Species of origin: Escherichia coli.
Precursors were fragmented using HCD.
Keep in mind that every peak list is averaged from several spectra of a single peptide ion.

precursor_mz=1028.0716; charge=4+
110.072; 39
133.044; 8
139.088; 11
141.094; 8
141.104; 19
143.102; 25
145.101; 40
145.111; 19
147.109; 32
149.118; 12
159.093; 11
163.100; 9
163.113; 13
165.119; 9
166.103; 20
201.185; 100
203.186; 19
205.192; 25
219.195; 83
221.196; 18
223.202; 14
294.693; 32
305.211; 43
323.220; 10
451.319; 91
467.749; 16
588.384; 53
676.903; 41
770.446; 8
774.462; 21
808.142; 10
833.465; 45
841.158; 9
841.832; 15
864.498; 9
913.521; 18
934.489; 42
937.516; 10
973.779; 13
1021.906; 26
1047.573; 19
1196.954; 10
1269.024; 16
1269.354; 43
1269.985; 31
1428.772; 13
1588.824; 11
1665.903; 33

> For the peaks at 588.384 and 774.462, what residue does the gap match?
Gap of 186.078 observed, consistent with residue mass 186.079 for tryptophan (W).

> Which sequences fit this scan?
{"(+304.21)-RMEAAGK(+304.21)PTDK(+304.21)PNLVC(+57.02)GPVQIC(+57.02)WHK(+304.21)": 0.99}

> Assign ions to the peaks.
110.072 imm. H; 133.044 imm. C(cam); 159.093 imm. W; 294.693 y2++; 305.211 cleaved tag; 451.319 y1; 467.749 y4++; 588.384 y2; 676.903 b7++; 770.446 b13+++; 774.462 y3; 808.142 b14+++; 833.465 b10++; 841.158 b15+++; 913.521 b17+++; 934.489 y4; 1047.573 y5; 1428.772 y9; 1588.824 y10

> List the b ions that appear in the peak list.
b7, b10, b13, b14, b15 and b17.

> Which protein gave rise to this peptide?
Glutamate decarboxylase alpha (gadA, P69908), residues 144 to 168; it is shared, with other genes numbering 1.

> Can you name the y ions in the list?
y1, y2, y3, y4, y5, y9 and y10.

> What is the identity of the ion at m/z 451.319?
Peak at m/z 451.319, assigned y1: the last residue (K), charge 1+.